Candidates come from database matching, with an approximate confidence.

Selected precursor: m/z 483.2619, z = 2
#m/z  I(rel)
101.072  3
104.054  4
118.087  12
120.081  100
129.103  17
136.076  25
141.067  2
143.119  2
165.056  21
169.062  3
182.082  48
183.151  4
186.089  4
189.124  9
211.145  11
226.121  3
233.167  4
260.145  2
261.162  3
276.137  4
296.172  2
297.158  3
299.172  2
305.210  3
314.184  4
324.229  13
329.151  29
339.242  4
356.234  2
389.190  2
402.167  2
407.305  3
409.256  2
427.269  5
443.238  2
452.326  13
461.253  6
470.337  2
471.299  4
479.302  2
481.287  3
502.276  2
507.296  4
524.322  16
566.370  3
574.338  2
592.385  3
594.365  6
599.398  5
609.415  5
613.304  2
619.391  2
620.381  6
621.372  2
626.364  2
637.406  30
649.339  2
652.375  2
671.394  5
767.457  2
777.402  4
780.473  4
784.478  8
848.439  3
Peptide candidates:
1. MKELFQAV	80%
Assigned peaks: 118.087 y1; 189.124 y2; 260.145 b2; 389.190 b3; 502.276 b4; 649.339 b5; 777.402 b6; 848.439 b7; 299.172 y3-H2O; 101.072 Q immonium; 104.054 M immonium; 120.081 F immonium

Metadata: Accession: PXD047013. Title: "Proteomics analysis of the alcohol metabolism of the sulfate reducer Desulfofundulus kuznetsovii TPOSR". Origin (species): Desulfofundulus sp. TPOSR. Conditions of this sample: strain: TPOSR (DSM 110707); genome: GCF_011393055.1; material: cells; time: mid-exponential phase. Proteins were cut into peptides with trypsin. Fragment spectra were generated by HCD and measured on Orbitrap Exploris 480.